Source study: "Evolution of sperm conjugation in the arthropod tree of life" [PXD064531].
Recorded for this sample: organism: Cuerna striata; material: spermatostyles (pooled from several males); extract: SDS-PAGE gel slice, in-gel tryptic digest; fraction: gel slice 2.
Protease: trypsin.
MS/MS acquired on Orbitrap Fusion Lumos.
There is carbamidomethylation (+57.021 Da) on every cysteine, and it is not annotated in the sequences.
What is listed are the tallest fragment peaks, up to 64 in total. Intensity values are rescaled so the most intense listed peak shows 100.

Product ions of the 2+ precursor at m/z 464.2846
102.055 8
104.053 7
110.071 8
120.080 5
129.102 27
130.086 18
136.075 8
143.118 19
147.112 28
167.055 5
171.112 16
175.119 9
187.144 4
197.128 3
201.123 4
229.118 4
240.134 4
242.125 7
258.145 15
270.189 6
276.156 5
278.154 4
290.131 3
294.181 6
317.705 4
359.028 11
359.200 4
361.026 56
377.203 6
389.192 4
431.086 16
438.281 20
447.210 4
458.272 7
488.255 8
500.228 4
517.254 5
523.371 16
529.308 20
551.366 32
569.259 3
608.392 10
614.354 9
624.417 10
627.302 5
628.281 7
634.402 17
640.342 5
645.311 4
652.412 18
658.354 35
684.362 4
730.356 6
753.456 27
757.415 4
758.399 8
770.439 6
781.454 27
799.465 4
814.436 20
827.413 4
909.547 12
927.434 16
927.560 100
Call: RIPALTEK (confidence 0.99)
Modifications: none
Elemental formula: C41H74N12O12
Monoisotopic mass: 926.5549 Da
Precursor mass error: -0.3 ppm
Explained intensity: 48%
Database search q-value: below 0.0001
Residues whose order the peaks leave open: R1-I2, P3-A4
Peak assignments: Imm-E (102.055), y1-H2O (129.102), y1-NH3 (130.086), y1 (147.112), y2-H2O (258.145), b2 (270.189), y2 (276.156), b6-H2O^2 (317.705), y3 (377.203), b4 (438.281), a5 (523.371), b5 (551.366), a6 (624.417), b6-H2O (634.402), b6 (652.412), a7 (753.456), b7 (781.454), prec (927.560)